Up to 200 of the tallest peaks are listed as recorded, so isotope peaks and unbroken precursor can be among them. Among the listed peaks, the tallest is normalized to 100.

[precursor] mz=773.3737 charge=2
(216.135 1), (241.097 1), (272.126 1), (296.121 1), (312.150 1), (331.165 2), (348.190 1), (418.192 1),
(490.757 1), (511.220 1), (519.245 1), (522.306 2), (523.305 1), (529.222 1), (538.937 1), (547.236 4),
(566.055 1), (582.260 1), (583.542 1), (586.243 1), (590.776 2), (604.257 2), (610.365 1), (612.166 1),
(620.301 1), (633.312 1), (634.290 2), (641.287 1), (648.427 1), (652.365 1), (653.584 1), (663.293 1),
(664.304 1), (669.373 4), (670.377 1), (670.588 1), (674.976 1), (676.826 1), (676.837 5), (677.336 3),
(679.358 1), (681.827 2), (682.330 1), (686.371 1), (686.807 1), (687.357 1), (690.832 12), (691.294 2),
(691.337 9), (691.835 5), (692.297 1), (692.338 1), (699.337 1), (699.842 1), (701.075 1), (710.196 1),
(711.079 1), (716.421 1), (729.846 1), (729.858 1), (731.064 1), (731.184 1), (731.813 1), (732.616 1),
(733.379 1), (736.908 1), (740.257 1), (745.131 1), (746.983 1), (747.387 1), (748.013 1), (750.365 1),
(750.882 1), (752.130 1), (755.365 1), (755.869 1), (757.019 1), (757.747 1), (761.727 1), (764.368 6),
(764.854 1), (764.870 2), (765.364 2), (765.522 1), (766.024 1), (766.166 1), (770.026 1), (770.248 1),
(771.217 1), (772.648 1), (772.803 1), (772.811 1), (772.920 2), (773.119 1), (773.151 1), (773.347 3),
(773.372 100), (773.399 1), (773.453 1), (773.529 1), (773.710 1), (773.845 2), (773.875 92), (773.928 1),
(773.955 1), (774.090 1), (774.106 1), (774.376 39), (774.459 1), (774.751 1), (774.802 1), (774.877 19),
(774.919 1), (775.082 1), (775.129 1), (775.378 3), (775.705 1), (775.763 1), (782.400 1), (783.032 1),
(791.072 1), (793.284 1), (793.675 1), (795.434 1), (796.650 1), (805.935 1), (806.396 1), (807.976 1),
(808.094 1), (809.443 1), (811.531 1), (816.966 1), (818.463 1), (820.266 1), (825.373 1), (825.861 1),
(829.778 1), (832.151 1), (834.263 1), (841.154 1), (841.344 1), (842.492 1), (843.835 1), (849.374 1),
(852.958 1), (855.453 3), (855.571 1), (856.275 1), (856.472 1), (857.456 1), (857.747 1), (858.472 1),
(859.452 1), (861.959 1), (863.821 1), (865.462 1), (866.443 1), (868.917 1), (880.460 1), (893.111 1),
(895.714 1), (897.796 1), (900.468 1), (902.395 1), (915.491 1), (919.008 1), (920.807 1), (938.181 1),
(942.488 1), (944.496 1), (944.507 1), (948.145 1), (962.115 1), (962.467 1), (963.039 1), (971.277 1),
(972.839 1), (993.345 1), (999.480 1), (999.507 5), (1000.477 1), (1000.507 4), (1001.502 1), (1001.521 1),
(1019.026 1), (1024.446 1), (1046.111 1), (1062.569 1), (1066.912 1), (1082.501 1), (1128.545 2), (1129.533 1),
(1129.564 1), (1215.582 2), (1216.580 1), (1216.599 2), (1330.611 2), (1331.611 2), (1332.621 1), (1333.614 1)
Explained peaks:
y4	522.306
y5 +F	669.373
y6 +W	855.453
y7 +S	942.488
y8 +G	999.507
y9 +E	1128.545
y10 +S	1215.582
y11 +D	1330.611
y12^2+ +K	729.858
b2 +SK	216.135
b3 +D	331.165
b4 +S	418.192
b5 +E	547.236
b6 +G	604.257
b7 +S	691.294
b9 +WF	1024.446
b10^2+ +R	590.776
b11^2+ +S	634.290
b12^2+ +L	690.832
y3-18	348.190
b5-18	529.222
b6-18	586.243
b10-17^2+	582.260
b12-18^2+	681.827
a5	519.245
a7	663.293
parent-18^2+	764.368
parent-17^2+	764.854
parent^2+	773.372
y4 isotope	523.305
y5 isotope	670.377
b12-18^2+ isotope	682.330
b12^2+ isotope	691.337
b12^2+ 2nd isotope	691.835
b7 isotope	692.297
b12^2+ 3rd isotope	692.338
parent-18^2+ isotope	764.870
y8 isotope	1000.507
y8 2nd isotope	1001.502
y10 isotope	1216.580
y11 isotope	1331.611
y11 2nd isotope	1332.621
y11 3rd isotope	1333.614
Best match: SKDSEGSWFRSLF
ID confidence: 99%
Could also be: -
Formula: C70H100N18O22
Error: +4.5 ppm
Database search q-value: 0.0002
Protein: Protein NipSnap homolog 1 (Nipsnap1, O55125)
Location: 36-48
Species: Mus musculus

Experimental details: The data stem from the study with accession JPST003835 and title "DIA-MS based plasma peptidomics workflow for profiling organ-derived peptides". The sample comes from Mus musculus. Data were acquired on peptides that had not been treated with a protease. The mass spectrometer was timsTOF HT.